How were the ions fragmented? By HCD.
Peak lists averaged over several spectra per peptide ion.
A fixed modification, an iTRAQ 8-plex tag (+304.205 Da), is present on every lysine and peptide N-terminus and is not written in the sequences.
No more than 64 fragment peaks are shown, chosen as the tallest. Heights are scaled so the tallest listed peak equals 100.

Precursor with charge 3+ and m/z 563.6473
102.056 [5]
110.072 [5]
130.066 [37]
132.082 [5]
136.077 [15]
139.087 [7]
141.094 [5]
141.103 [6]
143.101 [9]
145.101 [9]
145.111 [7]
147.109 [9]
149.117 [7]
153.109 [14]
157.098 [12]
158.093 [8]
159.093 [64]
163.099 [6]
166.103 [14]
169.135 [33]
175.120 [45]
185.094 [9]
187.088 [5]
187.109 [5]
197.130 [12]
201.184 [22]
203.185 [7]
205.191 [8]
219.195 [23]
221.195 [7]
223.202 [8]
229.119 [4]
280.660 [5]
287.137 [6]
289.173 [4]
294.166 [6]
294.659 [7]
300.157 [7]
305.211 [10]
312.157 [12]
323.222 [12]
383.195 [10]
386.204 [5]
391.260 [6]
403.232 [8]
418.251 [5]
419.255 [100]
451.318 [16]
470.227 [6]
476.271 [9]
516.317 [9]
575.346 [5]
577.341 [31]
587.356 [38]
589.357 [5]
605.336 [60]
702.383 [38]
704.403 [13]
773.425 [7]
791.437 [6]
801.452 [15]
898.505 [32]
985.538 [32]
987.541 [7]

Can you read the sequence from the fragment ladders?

A neutral mass of 1687.920 Da follows from the precursor at m/z 563.6473 with charge 3+.

Beginning at water plus a proton (19.018), read the y ions from the C-terminus:
y1 175.120: +156.102 = R
y3 403.232: +228.112 = a gap that could be D + L/I, or E + V, or M + P
y4 516.317: +113.085 = L/I
y5 587.356: +71.039 = A
y6 702.383: +115.027 = D
y7 801.452: +99.069 = V
y8 898.505: +97.053 = P
y9 985.538: +87.033 = S
Step from the last y ion to MH+: 703.39 = a gap, not read here

b series, reading in from the N-terminus, initial value a proton (1.007):
b1 419.255: +418.248 = N with the terminal +304.21
b2 605.336: +186.081 = W
b3 704.403: +99.067 = V
b4 791.437: +87.034 = S

Sequence with mass gaps: NWVSPVDAL{228.112}R. I and L are not distinguished.

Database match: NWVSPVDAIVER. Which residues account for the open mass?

- VE: calculated 228.111, observed 228.112
Total: 1687.920 Da calculated, 1687.920 Da from the precursor.

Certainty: 0.99
Peak labels:
b1+ 419.255
Imm-W 159.093
b2+ 605.336
y1+ 175.120
y5+ 587.356
y6+ 702.383
int. PV-CO 169.135
y9+ 985.538
y8+ 898.505
a2+ 577.341
y7+ 801.452
b3+ 704.403
int. SP-CO 157.098
int. PVD 312.157
int. PV 197.130
int. PVDA 383.195
cleaved tag 305.211
int. SP 185.094
y4+ 516.317
y1-NH3+ 158.093
y3+ 403.232
b4-H2O+ 773.425
int. DAI 300.157
a1+ 391.260
b4+ 791.437
y2-NH3+ 287.137
y3-NH3+ 386.204
Imm-E 102.056
int. VS 187.109
int. VE 229.119